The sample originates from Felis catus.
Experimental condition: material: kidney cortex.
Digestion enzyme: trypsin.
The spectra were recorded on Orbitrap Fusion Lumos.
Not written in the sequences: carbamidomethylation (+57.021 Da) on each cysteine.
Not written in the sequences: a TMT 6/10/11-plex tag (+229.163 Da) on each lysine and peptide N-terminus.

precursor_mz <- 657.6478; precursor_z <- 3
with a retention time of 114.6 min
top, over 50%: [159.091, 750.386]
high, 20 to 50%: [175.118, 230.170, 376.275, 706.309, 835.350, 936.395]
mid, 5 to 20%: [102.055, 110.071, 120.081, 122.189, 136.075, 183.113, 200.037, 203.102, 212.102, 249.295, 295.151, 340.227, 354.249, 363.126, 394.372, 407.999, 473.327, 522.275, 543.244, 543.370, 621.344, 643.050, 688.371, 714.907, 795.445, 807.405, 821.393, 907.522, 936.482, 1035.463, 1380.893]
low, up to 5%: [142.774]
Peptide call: YEVEWVTEYACHR
Posterior probability: 99%
Close rivals: none found
Modified residues: only the fixed ones | Elemental formula: C86[13C]4H128N21[15N]O26S | Monoisotopic mass: 1969.9195 Da | Precursor mass error: +1.0 ppm | Backbone bonds with an ion: 9 of 12 | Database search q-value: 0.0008 | From protein: Insulin like growth factor 2 receptor (IGF2R, A0ABI7ZK70)
Fragment assignments:
  102.055 imm E
  110.071 imm H
  136.075 imm Y
  159.091 imm W
  175.118 y1
  230.170 whole tag
  295.151 y2-NH3
  522.275 b2
  543.244 y4
  621.344 b3
  706.309 y5
  750.386 b4
  835.350 y6
  936.395 y7
  1035.463 y8